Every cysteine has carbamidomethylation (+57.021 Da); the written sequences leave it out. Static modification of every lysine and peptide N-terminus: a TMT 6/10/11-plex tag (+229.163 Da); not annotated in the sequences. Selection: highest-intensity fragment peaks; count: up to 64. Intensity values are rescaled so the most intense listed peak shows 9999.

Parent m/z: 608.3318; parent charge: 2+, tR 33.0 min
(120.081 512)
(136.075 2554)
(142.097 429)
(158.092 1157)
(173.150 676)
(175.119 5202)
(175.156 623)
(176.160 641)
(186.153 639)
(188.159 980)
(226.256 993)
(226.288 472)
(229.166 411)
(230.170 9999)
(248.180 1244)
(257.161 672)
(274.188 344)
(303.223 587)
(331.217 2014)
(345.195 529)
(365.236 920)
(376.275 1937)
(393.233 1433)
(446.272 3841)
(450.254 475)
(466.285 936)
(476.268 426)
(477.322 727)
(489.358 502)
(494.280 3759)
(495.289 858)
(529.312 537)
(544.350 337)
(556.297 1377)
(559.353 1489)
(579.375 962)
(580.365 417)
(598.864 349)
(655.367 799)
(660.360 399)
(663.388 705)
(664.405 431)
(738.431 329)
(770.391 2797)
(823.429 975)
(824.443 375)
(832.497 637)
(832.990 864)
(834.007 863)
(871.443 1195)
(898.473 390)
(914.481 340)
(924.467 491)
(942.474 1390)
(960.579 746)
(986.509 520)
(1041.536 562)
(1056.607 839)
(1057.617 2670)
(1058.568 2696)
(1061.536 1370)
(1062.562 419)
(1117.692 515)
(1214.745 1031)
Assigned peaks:
Imm-Y 136.075
y1-NH3 158.092
y1 175.119
whole tag 230.170
y2-NH3 257.161
y2 274.188
a1 365.236
b1 393.233
y4 446.272
b2 556.297
b3 655.367
y6 660.360
b4 770.391
y7 823.429
b5 871.443
a6 914.481
b6-H2O 924.467
b6 942.474
b7 1041.536
Best hit: YYVDTAVR
Confidence: 99%
Molecular formula: C53[13C]4H87N12[15N]O16
Theoretical neutral mass: 1214.6498 Da
Error: -0.6 ppm
Share of listed intensity explained: 48%
Bond coverage: 7 of 7
Taxon: Homo sapiens
Neutral mass: 1214.649 Da
Order not shown by the fragments: none

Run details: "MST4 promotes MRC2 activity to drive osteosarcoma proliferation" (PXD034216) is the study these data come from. The biological source of the sample is Homo sapiens. Conditions of this sample: strain: SaOS-2; material: osteosarcoma cells; tmt mix: MST4 overexpression and empty vector control, three replicates each. For digestion, trypsin was used. Instrument: Orbitrap Fusion; fragmentation: HCD.